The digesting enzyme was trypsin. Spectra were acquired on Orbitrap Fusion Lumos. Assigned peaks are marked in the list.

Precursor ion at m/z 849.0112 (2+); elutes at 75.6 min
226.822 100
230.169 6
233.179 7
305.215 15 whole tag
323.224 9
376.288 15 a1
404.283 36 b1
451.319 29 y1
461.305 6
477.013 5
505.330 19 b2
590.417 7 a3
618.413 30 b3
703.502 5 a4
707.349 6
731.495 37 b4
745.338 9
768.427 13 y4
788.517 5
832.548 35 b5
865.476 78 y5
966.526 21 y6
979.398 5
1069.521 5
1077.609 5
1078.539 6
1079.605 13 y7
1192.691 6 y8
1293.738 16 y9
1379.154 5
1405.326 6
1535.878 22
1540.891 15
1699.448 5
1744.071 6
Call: [TMTpro]-VTLLTPGMEK[TMTpro]
Confidence in the match: near certain
Modifications: a TMTpro tag on the N-terminus and a TMTpro tag on K10
Elemental formula: C64[13C]14H135N13[15N]4O21S
Theoretical neutral mass: 1696.0090 Da
Precursor mass error: -0.7 ppm
Backbone bonds with an ion: 7 of 9
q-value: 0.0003
Order not fixed by the main ion series: G7-E9